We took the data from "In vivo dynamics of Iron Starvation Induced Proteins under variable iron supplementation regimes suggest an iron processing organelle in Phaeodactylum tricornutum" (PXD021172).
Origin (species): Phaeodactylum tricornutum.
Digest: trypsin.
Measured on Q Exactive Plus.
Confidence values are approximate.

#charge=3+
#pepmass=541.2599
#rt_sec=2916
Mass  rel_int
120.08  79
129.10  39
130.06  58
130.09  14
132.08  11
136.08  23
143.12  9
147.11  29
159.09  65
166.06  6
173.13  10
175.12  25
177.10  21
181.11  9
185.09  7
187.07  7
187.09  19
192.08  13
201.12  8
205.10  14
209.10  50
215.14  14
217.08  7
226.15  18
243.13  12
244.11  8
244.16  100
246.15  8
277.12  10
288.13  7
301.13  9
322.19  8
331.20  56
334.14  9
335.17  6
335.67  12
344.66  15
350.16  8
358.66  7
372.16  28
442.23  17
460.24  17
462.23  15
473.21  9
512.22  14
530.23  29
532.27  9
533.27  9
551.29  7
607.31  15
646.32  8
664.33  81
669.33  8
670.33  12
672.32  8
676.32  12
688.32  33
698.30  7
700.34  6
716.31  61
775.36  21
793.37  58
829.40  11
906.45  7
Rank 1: AHYTGWLEGFESPK
Confidence: 99%
Other candidates: n/a
Modifications: none
Molecular formula: C76H104N18O22
Calculated monoisotopic mass: 1620.7573 Da
Mass error: +0.4 ppm
Explained intensity: 76%
Cleavages seen: 12 of 13
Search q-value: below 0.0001
From protein: peptidylprolyl isomerase (PTTT1_LOCUS54735, A0A8J9SJJ3)
Location: 87-100
Taxon: Phaeodactylum tricornutum
Assigned peaks:
120.08 immonium F
129.10 y1-18
130.09 y1-17
136.08 immonium Y
147.11 y1
159.09 immonium W
177.10 int(GF-28)
181.11 a2
185.09 int(SP)
187.07 int(EG)
205.10 int(GF)
209.10 b2
215.14 int(LE-28)
217.08 int(ES)
226.15 y2-18
243.13 int(LE)
244.16 y2
277.12 int(FE)
301.13 int(HY)
331.20 y3
334.14 int(EGF)
358.66 b6^2
372.16 b3
442.23 y4-18
460.24 y4
473.21 b4
512.22 b5-18
530.23 b5
607.31 y5
646.32 y6-18
664.33 y6
688.32 a6
698.30 b6-18
716.31 b6
775.36 y7-18
793.37 y7
829.40 b7
906.45 y8